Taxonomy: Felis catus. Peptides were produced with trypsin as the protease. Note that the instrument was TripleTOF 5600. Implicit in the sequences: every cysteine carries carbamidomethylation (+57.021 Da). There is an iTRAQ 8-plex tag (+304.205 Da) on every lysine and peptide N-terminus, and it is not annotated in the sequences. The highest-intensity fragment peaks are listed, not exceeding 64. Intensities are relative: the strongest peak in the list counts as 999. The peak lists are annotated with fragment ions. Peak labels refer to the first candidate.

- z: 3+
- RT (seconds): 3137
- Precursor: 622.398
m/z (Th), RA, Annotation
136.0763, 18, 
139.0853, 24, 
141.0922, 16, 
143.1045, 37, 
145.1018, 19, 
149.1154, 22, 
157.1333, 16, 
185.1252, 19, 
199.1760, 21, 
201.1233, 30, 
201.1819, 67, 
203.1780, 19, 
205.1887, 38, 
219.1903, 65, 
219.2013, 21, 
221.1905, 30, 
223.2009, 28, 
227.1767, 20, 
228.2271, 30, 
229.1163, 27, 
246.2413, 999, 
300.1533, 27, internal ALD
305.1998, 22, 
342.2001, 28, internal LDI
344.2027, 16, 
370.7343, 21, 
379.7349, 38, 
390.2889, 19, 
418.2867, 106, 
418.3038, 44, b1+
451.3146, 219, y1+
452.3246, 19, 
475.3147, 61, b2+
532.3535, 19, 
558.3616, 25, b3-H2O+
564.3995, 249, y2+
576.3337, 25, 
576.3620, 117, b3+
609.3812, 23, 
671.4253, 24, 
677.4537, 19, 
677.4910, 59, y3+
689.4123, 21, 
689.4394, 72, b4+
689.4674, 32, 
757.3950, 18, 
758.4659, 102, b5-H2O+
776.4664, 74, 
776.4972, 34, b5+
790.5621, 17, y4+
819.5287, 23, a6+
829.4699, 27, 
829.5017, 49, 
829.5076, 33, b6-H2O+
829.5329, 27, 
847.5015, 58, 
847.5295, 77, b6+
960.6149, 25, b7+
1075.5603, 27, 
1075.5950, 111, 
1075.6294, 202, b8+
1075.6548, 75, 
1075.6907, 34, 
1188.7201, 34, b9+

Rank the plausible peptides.
* LGTLSALDILIK	0.99

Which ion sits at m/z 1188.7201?
Ion: b9+. m/z: 1188.7201. Corresponds to the first 9 residues (LGTLSALDI), charge 1+.

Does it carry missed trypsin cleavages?
None.

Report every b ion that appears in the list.
b1, b2, b3, b4, b5, b6, b7, b8 and b9.